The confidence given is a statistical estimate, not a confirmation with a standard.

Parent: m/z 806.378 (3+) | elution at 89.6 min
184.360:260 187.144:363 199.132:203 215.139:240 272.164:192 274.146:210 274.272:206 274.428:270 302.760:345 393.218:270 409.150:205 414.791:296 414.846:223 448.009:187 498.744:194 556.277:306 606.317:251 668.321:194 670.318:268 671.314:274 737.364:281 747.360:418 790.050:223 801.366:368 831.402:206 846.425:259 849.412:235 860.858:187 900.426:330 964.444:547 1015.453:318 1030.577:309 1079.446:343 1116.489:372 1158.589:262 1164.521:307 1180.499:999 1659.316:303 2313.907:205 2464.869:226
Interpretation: LTWADVYFAGITDYMNYM(ox)VK 90%
PTMs: oxidation on M18; Formula: C113H161N23O32S2; Bonds covered: 9 of 19; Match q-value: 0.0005; Protein: Glutathione S-transferase S1 (GstS1, P41043); Location: 195-214; Taxon: Drosophila melanogaster; Neutral mass: 2416.112 Da; Order not fixed by the main ion series: L1-T2, W3-Y7, F8-I11, M18-K20
Fragment matches: a2 = 187.144; b2 = 215.139; y3 = 393.218; y4 = 556.277; y5 = 670.318; y6-CH4SO = 737.364; y6 = 801.366; b7-H2O = 831.402; b7 = 849.412; y7-CH4SO = 900.426; y7 = 964.444; y8-CH4SO = 1015.453; y8 = 1079.446; y9 = 1180.499

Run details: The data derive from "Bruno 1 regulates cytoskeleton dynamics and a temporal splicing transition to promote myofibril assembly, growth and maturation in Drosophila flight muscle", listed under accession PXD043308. In terms of species, the sample is from Drosophila melanogaster. Dissected flight muscle (30 flies per sample) processed with iST kit (trypsin); peptides separated on 25 cm C18 nanoLC column, 100 min gradient; Q Exactive HF, data-dependent top-10 acquisition, label-free. Conditions of this sample: material: flight muscle. Digestion of the proteins employed trypsin. Instrument: Q Exactive HF; fragmentation: HCD.